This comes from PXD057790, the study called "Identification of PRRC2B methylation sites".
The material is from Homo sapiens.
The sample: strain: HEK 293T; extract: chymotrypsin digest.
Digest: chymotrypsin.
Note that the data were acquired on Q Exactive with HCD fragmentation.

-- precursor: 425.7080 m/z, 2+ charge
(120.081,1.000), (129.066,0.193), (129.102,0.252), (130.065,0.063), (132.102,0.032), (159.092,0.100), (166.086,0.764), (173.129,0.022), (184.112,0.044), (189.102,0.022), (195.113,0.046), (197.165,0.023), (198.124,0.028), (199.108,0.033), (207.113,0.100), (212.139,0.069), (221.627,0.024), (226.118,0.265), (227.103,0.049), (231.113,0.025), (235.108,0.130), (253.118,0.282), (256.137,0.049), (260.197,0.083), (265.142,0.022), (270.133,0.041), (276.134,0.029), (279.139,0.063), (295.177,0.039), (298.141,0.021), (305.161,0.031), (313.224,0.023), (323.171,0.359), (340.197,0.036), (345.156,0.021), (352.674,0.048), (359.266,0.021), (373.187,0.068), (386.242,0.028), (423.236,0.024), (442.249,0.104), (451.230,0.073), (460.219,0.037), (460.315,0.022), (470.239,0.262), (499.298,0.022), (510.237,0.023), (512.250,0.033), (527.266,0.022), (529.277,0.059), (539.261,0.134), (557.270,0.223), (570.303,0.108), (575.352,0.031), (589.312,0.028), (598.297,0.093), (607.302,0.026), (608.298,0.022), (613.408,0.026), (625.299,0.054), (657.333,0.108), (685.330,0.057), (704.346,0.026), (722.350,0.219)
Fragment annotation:
120.081: imm(F)
129.066: b2
166.086: y1
195.113: int(PP)
198.124: a3
226.118: b3
235.108: y2-H2O
253.118: y2
276.134: int(QF)
295.177: a4
305.161: b4-H2O
323.171: b4
373.187: int(PQF)
423.236: a5
451.230: b5
460.219: int(PQFS)
470.239: int(PPQF)
510.237: y4-H2O
557.270: int(PPQFS)
570.303: a6
598.297: b6
625.299: y5
657.333: a7
685.330: b7
704.346: y6-H2O
722.350: y6
Suggested sequence: GAPPQFSF
ID confidence: very high, 99%
Modifications: none; Molecular formula: C41H55N9O11; Monoisotopic mass: 849.4021 Da; Error: -0.8 ppm; Share of listed intensity explained: 71%; Bond coverage: 6 of 7; From protein: DAZ-associated protein 1 (DAZAP1, Q96EP5); Taxon: Homo sapiens; Precursor neutral mass: 849.401 Da